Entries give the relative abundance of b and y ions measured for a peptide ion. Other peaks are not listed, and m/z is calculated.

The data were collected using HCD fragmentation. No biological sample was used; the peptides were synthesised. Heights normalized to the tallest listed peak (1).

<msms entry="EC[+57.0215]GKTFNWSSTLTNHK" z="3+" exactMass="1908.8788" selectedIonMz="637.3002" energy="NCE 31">
<moz>147.11 284.17 290.08 306.68 347.10 357.20 398.21 400.72 419.18 444.23 475.20 499.26 512.22 537.27 555.74 576.24 612.35 706.32 713.39 718.35 723.31 782.40 800.43 810.91 837.36 887.46 890.93 1023.44 1073.54 1110.47 1187.58 1334.65</moz>
<I>0.260 0.350 0.150 0.040 0.030 0.100 0.190 0.150 0.020 0.090 0.020 0.530 0.020 0.110 0.020 0.050 0.430 0.060 0.470 0.070 0.070 0.140 1.000 0.170 0.190 0.760 0.020 0.020 0.110 0.020 0.030 0.020</I>
<label>"y(1)" "y(2)" "b(2)" "y(5)++" "b(3)" "y(6)++" "y(3)" "y(7)++" "b(7)++" "y(8)++" "b(4)" "y(4)" "b(8)++" "y(9)++" "b(9)++" "b(5)" "y(5)" "b(12)++" "y(6)" "y(12)++" "b(6)" "y(13)++" "y(7)" "y(14)++" "b(7)" "y(8)" "y(15)++" "b(8)" "y(9)" "b(9)" "y(10)" "y(11)"</label>
</msms>

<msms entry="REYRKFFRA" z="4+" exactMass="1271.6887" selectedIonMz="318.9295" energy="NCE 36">
<moz>246.16 286.15 294.16 303.16 367.21 393.22 449.21 514.28 540.29 605.32 668.39</moz>
<I>0.380 0.480 0.070 0.410 0.200 1.000 0.220 0.040 0.290 0.070 0.080</I>
<label>"y(2)" "b(2)" "b(6)+++" "b(4)++" "b(5)++" "y(3)" "b(3)" "b(7)++" "y(4)" "b(4)" "y(5)"</label>
</msms>

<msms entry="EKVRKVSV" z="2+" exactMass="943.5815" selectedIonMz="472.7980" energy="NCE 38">
<moz>118.09 205.12 408.28 414.26 513.31 588.38 641.41 687.45 740.48 827.51</moz>
<I>0.461 1.000 0.165 0.406 0.143 0.341 0.341 0.780 0.110 0.165</I>
<label>"y(1)" "y(2)" "y(7)++" "b(7)++" "b(4)" "y(5)" "b(5)" "y(6)" "b(6)" "b(7)"</label>
</msms>

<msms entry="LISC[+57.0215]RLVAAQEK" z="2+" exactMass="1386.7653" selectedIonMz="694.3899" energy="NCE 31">
<moz>147.11 227.18 276.16 314.21 404.21 457.27 457.77 475.25 492.79 537.79 546.29 556.82 581.31 621.34 630.34 637.85 645.36 743.42 842.49 913.53 914.54 984.57 1074.57 1112.62 1161.60 1241.67 1274.69</moz>
<I>1.000 0.280 0.730 0.050 0.300 0.040 0.050 0.360 0.070 0.080 0.500 0.040 0.410 0.060 0.240 0.260 0.130 0.150 0.670 0.590 0.230 0.820 0.080 0.680 0.560 0.600 0.030</I>
<label>"y(1)" "b(2)" "y(2)" "b(3)" "y(3)" "b(8)++" "y(8)++" "y(4)" "b(9)++" "y(9)++" "y(5)" "b(10)++" "y(10)++" "b(11)++" "b(5)" "y(11)++" "y(6)" "b(6)" "b(7)" "b(8)" "y(8)" "b(9)" "y(9)" "b(10)" "y(10)" "b(11)" "y(11)"</label>
</msms>